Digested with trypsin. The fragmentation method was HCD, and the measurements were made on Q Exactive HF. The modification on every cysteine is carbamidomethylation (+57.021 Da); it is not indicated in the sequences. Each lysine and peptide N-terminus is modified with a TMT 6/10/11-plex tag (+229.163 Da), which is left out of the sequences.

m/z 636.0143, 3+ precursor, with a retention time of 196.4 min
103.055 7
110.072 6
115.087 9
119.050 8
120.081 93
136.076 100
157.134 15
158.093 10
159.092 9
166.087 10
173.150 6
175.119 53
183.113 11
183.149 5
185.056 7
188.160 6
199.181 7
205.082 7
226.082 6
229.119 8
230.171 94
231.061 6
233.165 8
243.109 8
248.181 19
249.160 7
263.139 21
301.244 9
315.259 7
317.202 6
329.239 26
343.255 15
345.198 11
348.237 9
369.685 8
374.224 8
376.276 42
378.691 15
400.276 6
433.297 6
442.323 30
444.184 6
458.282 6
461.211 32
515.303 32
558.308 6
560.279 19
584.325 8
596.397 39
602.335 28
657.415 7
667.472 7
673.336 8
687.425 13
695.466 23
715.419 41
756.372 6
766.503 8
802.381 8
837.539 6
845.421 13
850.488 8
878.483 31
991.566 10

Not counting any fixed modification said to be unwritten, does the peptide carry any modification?
No, none.

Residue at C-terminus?
R, arginine.

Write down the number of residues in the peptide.
It contains 15 residues.

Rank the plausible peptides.
LGDSLYLLNQVGNDR (confidence 99%)

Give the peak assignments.
imm. Y at 136.076, whole tag at 230.171, y(1)+ at 175.119, b(5)+ at 715.419, b(3)+ at 515.303, y(4)+ at 461.211, b(6)+ at 878.483, b(4)+ at 602.335, y(5)+ at 560.279, b(1)+ at 343.255, a(5)+ at 687.425, b(7)+ at 991.566, y(1)-NH3+ at 158.093, a(6)+ at 850.488, y(7)+ at 802.381, b(4)-H2O+ at 584.325, a(1)+ at 315.259, y(4)-NH3+ at 444.184, b(2)+ at 400.276
Looks chimeric with: VLPGVAALDDA, charge 2, m/z 635.37; its peaks: y(2)+ at 205.082, b(2)+ at 442.323, b(4)+ at 596.397, b(5)+ at 695.466, b(6)+ at 766.503, b(7)+ at 837.539